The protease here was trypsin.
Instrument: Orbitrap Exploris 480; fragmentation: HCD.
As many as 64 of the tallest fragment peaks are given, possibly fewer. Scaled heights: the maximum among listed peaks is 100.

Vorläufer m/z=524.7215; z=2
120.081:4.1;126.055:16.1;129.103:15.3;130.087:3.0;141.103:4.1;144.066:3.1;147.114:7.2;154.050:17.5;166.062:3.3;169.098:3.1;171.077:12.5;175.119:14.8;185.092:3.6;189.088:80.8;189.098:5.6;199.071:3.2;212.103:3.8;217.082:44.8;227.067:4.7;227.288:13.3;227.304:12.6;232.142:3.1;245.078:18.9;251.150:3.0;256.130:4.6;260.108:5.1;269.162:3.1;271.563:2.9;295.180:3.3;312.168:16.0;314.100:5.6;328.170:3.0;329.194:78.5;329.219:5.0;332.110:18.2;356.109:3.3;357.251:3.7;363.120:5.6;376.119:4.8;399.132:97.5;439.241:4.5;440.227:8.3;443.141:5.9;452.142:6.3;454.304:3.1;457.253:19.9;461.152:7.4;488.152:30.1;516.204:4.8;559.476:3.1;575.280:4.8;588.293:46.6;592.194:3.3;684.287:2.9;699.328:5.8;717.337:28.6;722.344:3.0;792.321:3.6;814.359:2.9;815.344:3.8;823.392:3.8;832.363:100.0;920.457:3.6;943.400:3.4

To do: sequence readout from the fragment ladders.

The 2+ precursor ion, m/z 524.7215, has neutral mass 1047.428 Da.

The y ions, taken from the C-terminus, build up from water plus a proton (19.018):
y1 175.119: +156.101 = R
y2 232.142: +57.023 = G
y3 329.194: +97.052 = P
y4 457.253: +128.059 = Q
y5 588.293: +131.040 = M
y6 717.337: +129.044 = E
y7 832.363: +115.026 = D
End of the y ladder to MH+: 216.07 = perhaps D + T, or E + S (order unknown)

The b-ion series, read from the N-terminus, with a start of 1.007 (one proton):
b2 217.082: +216.075 = perhaps D + T, or E + S (order unknown)
b3 332.110: +115.028 = D
b4 461.152: +129.042 = E
b5 592.194: +131.042 = M

From these steps alone: [216.075]DEMQPGR.

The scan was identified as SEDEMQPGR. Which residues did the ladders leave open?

216.075: SE, 216.075 by calculation
Total: 1047.429 Da calculated, 1047.428 Da from the precursor.

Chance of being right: 99%
Annotated peaks:
y1: 175.119
a2: 189.088
b2-H2O: 199.071
b2: 217.082
int. ED-H2O: 227.067
y2: 232.142
int. ED: 245.078
int. MQ: 260.108
y3-NH3: 312.168
b3-H2O: 314.100
y3: 329.194
b3: 332.110
int. DEM: 376.119
y4-H2O: 439.241
y4-NH3: 440.227
b4-H2O: 443.141
y4: 457.253
b4: 461.152
y5: 588.293
b5: 592.194
y6-H2O: 699.328
y6: 717.337
y7-H2O: 814.359
y7-NH3: 815.344
y7: 832.363
y8-H2O: 943.400